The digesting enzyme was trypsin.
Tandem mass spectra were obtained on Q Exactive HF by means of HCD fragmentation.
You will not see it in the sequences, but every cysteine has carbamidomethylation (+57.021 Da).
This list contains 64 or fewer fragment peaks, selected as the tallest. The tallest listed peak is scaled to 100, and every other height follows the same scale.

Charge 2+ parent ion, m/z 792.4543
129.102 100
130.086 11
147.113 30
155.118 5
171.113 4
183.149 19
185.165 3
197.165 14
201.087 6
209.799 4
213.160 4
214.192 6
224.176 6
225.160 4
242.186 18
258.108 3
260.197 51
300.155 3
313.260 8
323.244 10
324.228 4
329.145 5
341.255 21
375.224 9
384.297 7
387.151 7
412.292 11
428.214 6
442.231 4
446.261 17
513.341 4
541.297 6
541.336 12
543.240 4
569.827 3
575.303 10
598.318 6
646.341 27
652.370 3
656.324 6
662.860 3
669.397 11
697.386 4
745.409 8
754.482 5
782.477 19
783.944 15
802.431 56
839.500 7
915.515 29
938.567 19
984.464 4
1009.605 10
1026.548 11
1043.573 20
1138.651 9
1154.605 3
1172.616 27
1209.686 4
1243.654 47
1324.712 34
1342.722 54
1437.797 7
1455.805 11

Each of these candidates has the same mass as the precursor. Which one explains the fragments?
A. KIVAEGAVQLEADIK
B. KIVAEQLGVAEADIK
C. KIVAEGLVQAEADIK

Option B: KIVAEQLGVAEADIK.

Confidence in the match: firm
Peak annotations:
- 129.102: y(1)-H2O
- 130.086: y(1)-NH3
- 147.113: y(1)
- 171.113: internal-VA
- 185.165: internal-IV-CO
- 201.087: internal-AE
- 213.160: internal-IV
- 214.192: a(2)
- 224.176: b(2)-H2O
- 225.160: b(2)-NH3
- 242.186: b(2)
- 258.108: internal-EQ
- 260.197: y(2)
- 300.155: internal-VAE
- 313.260: a(3)
- 323.244: b(3)-H2O
- 324.228: b(3)-NH3
- 329.145: internal-AEQ
- 341.255: b(3)
- 375.224: y(3)
- 384.297: a(4)
- 387.151: internal-AEAD
- 412.292: b(4)
- 428.214: internal-VAEQ
- 442.231: internal-AEQL
- 446.261: y(4)
- 513.341: a(5)
- 541.336: b(5)
- 569.827: b(11)++
- 575.303: y(5)
- 646.341: y(6)
- 652.370: b(6)-NH3
- 662.860: b(13)++
- 669.397: b(6)
- 745.409: y(7)
- 754.482: a(7)
- 782.477: b(7)
- 783.944: precursor-NH3++
- 802.431: y(8)
- 839.500: b(8)
- 915.515: y(9)
- 938.567: b(9)
- 1009.605: b(10)
- 1026.548: y(10)-NH3
- 1043.573: y(10)
- 1138.651: b(11)
- 1154.605: y(11)-H2O
- 1172.616: y(11)
- 1209.686: b(12)
- 1243.654: y(12)
- 1324.712: b(13)
- 1342.722: y(13)
- 1437.797: b(14)
- 1455.805: y(14)